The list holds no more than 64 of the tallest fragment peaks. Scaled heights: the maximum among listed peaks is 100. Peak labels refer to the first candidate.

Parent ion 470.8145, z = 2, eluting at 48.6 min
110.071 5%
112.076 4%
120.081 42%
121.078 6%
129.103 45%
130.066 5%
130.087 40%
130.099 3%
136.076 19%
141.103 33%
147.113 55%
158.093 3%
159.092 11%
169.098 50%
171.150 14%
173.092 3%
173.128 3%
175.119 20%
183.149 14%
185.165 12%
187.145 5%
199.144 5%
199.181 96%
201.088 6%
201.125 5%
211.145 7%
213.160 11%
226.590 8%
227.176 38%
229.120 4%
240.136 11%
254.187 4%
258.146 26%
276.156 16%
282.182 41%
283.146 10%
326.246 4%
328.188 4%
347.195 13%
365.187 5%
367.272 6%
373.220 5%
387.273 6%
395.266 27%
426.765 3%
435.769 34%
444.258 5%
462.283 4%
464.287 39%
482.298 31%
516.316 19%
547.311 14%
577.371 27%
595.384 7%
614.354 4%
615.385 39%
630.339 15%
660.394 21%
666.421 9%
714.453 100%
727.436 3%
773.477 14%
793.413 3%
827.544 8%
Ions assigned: y1 +R = 175.119; y4 +DLL = 516.316; y5 +V = 615.385; y6 +V = 714.453; y7 +I = 827.544; b2 +LI = 227.176; b3 +V = 326.246; y1-NH3 = 158.093; a2 = 199.181; int(VDL) = 328.188
Call: LIVVDLLR
Chance of being right: 0.45
Other contenders: LIVVEVLR 0.35

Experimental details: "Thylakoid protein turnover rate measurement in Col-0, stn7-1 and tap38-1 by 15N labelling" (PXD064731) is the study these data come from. The sample under study is from Arabidopsis thaliana. Sample conditions: strain: Col-0; genotype: wild type; treatment: 15N metabolic labelling. Peptides were produced with trypsin as the protease. Mass spectrometer Orbitrap Exploris 240, fragmentation HCD.